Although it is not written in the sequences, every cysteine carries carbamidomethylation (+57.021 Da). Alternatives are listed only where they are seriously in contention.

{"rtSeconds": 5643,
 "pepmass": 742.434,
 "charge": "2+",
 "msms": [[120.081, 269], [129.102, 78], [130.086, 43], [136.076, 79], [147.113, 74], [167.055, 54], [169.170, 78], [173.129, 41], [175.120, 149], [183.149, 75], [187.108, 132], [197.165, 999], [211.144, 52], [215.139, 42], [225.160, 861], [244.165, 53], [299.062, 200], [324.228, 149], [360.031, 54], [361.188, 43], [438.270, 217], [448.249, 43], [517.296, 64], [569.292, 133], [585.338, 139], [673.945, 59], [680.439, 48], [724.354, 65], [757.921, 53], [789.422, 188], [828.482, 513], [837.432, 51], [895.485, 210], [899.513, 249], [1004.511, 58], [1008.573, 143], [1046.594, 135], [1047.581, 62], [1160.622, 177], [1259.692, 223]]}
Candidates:
#1 [Delta:H(2)C(2)]-VVVNFAPTIQEIK (confidence 85%)
Share of listed intensity explained: 69%
Cleavages seen: 7 of 12
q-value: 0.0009
Protein: Neuronal growth regulator 1 (NEGR1, Q7Z3B1)
Location: 219-231
Protein's organism: Homo sapiens
Observed mass: 1482.853 Da
Order not fixed by the main ion series: V1-V2, P7-I9, Q10-I12
Ions assigned: 197.165 (a2), 225.160 (b2), 828.482 (y7), 120.081 (imm(F)), 899.513 (y8), 1259.692 (y11), 438.270 (b4), 1160.622 (y10), 324.228 (b3), 585.338 (b5), 1046.594 (y9), 569.292 (internal PTIQE), 129.102 (y1-H2O), 147.113 (y1), 517.296 (y4), 361.188 (internal VNF), 130.086 (y1-NH3), 215.139 (internal TI)

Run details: The study covers Homo sapiens and Mus musculus. The protease here was trypsin. Instrument: Q Exactive; fragmentation: HCD.